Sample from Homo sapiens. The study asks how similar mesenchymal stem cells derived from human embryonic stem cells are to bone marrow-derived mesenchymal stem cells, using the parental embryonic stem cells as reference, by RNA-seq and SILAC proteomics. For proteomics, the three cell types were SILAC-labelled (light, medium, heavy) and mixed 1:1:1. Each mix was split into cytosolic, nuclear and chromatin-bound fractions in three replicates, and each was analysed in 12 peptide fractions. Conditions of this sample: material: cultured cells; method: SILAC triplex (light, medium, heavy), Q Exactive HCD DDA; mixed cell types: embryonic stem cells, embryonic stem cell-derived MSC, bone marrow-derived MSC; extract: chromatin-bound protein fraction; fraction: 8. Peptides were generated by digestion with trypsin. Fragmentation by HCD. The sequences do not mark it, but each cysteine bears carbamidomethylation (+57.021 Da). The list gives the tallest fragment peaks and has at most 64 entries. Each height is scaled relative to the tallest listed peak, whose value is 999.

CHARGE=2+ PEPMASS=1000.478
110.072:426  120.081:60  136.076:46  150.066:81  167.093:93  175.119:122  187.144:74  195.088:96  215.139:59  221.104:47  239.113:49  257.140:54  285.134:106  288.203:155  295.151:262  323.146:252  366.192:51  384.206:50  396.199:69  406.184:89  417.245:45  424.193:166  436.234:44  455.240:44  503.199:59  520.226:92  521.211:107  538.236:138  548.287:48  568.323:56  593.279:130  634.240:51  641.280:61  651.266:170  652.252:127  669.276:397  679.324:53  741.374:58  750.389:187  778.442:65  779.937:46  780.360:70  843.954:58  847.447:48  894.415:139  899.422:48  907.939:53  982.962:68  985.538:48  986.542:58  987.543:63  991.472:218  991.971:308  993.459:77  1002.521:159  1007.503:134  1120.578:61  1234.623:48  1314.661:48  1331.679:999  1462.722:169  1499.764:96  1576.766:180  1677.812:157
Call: GAGHTNMPNLLNTMMELR, firm, 99%
Modified residues: none
Chemical formula: C82H138N26O26S3
Bond coverage: 14 of 17
Protein: Chromodomain-helicase-DNA-binding protein 8 (CHD8, Q9HCK8)
Position in protein: 1075-1092
Observed mass: 1998.941 Da
Residues whose order the peaks leave open: G1-G3, N12-T13
Fragment ions: 1331.679 -> y11, 110.072 -> imm(H), 669.276 -> b7, 991.971 -> parent-NH3²⁺, 295.151 -> a4, 323.146 -> b4, 991.472 -> parent-H2O²⁺, 1576.766 -> y13, 651.266 -> b7-H2O, 1462.722 -> y12, 424.193 -> b5, 1677.812 -> y14, 288.203 -> y2, 894.415 -> y7, 538.236 -> b6, 1007.503 -> y8, 652.252 -> b7-NH3, 175.119 -> y1, 521.211 -> b6-NH3, 195.088 -> internal GH, 167.093 -> internal GH-CO, 520.226 -> b6-H2O, 406.184 -> b5-H2O, 993.459 -> b10, 396.199 -> a5, 641.280 -> a7, 1120.578 -> y9, 679.324 -> y5, 907.939 -> y15²⁺, 239.113 -> internal HT, 1234.623 -> y10, 899.422 -> y15-NH3²⁺, 548.287 -> y4, 1314.661 -> y11-NH3, 221.104 -> internal HT-H2O, 417.245 -> y3